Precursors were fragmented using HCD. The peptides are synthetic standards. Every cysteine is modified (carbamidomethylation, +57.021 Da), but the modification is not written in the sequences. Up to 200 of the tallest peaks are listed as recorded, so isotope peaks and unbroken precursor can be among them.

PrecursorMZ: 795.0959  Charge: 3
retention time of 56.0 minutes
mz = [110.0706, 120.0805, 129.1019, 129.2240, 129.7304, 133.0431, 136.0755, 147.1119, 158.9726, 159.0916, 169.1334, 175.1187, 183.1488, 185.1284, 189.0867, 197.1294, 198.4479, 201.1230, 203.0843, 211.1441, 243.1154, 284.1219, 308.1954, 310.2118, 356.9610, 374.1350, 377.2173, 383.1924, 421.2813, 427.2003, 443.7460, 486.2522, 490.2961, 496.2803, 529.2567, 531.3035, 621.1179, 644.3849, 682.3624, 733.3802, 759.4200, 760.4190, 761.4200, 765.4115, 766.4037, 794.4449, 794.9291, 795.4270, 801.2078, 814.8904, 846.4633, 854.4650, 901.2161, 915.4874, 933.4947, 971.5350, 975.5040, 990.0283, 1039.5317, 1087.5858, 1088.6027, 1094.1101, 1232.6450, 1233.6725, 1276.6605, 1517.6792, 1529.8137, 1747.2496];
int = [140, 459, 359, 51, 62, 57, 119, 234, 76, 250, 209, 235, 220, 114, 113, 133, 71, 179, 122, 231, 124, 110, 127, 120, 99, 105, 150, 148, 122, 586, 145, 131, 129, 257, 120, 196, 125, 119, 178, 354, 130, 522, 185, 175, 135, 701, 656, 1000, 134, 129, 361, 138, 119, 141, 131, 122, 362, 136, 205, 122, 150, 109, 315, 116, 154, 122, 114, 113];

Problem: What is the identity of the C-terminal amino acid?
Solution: Arginine, written R.

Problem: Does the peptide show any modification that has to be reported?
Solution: Modifications to report: none.

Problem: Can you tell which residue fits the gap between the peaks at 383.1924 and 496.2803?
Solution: The gap equals 113.0879 and corresponds to leucine or isoleucine (L/I), which has a residue mass of 113.0841.

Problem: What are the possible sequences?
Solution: DAPVLLSASPSLGSLELQDLTTR
Match probability: 99%

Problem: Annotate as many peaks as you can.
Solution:
* 175.12 = y1 +R
* 377.22 = y3 +TT
* 490.30 = y4 +L
* 733.38 = y6 +QD
* 846.46 = y7 +L
* 975.50 = y8 +E
* 1088.60 = y9 +L
* 1232.65 = y11 +GS
* 1529.81 = y14 +PSL
* 765.41 = y14++
* 284.12 = b3 +DAP
* 383.19 = b4 +V
* 496.28 = b5 +L
* 854.47 = b9
* 933.49 = b10-H2O
* 310.21 = internal PVL

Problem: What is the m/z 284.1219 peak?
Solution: The ion b3 gives the peak at m/z 284.1219; it corresponds to the first 3 residues (DAP), charge 1+.

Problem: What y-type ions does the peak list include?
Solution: y1, y3, y4, y6, y7, y8, y9, y11 and y14.

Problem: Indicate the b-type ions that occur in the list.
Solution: b3, b4, b5 and b9.